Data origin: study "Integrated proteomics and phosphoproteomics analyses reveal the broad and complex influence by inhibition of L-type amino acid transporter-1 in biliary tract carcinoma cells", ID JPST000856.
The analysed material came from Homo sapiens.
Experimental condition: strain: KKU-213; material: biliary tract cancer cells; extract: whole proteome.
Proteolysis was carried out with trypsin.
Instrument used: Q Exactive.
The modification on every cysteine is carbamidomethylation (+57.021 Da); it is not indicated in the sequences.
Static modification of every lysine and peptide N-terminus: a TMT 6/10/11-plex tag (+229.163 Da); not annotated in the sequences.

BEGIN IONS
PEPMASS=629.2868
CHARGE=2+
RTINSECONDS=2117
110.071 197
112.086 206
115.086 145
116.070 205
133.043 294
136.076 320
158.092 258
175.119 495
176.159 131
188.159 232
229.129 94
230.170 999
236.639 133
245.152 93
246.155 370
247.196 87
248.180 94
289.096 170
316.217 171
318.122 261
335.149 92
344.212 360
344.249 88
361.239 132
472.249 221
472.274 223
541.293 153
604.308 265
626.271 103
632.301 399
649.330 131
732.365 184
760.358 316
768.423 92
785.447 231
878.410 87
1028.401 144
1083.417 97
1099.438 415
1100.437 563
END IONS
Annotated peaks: 112.086 (immonium R-NH3); 133.043 (immonium C(cam)); 136.076 (immonium Y); 158.092 (y1-NH3); 175.119 (y1); 230.170 (whole tag); 316.217 (a1); 318.122 (y2-NH3); 335.149 (y2); 344.212 (b1); 472.274 (b2); 604.308 (a3); 626.271 (y4); 632.301 (b3); 732.365 (a4); 760.358 (b4)
Top candidate: NQCQYCR, 99%
PTMs: only the fixed ones; Precursor error: -0.2 ppm; Matched intensity: 53%; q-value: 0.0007